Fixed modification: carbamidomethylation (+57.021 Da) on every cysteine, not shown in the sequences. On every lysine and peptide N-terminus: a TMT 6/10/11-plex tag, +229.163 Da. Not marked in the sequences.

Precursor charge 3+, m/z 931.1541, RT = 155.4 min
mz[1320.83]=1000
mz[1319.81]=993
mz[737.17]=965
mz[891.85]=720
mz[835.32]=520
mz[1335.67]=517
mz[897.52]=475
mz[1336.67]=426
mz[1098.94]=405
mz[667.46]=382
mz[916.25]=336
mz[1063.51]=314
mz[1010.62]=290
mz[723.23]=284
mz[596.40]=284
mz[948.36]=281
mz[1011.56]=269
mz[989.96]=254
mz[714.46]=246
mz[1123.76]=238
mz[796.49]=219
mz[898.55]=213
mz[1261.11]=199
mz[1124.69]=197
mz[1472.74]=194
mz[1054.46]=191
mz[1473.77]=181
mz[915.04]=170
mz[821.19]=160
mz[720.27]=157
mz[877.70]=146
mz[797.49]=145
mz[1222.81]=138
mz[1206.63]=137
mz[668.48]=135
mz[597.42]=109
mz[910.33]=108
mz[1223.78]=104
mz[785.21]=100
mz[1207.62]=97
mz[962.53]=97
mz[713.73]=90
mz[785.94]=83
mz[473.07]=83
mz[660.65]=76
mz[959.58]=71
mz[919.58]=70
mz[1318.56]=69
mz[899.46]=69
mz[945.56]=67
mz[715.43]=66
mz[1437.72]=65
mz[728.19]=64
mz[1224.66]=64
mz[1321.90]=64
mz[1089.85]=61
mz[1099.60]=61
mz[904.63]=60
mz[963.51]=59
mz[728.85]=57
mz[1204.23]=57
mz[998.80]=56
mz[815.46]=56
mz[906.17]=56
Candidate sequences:
* DQLQTFS(fo)EEHPVLLTEAPLNPR: 90%
Modified residues: formylation on S7 | Formula: C121[13C]4H196N31[15N]O40 | Taxon: Homo sapiens | Order not fixed by the main ion series: D1-Q4, S7-E8, P18-N20, P21-R22
Marked peaks: 596.40: y5; 597.42: y5 isotope; 660.65: y12 2+; 667.46: y6; 668.48: y6 isotope; 714.46: b4; 715.43: b4 isotope; 728.85: y13 2+; 737.17: b10 2+; 796.49: y7; 815.46: b5; 835.32: b12 2+; 891.85: b13 2+; 897.52: y8; 898.55: y8 isotope; 945.56: b6-NH3; 948.36: b14 2+; 962.53: b6; 963.51: b6 isotope; 998.80: b15 2+; 1010.62: y9; 1063.51: b16 2+; 1098.94: b17 2+; 1123.76: y10; 1124.69: y10 isotope; 1206.63: b8; 1207.62: b8 isotope; 1222.81: y11; 1223.78: y11 isotope; 1261.11: b20 2+; 1318.56: b9-NH3; 1319.81: y12; 1320.83: y12 isotope; 1335.67: b9; 1336.67: b9 isotope; 1472.74: b10; 1473.77: b10 isotope

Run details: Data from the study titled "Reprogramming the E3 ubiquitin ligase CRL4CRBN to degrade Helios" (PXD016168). The sample was sourced from Homo sapiens. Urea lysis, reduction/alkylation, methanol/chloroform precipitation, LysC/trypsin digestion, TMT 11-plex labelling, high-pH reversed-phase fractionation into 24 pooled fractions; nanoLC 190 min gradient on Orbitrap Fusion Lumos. Sample details: run type: fraction series; strain: Jurkat; material: cells; health: T-cell acute lymphoblastic leukemia cell line; time: 4 hours; tmt channels: vehicle (DMSO) x3, ALV1 1 µM, ALV2 1 µM; fraction: 23. Digested with trypsin. Instrument used: Orbitrap Fusion Lumos. Fragmentation used: CID. Fragment m/z values are accurate only to about 0.5.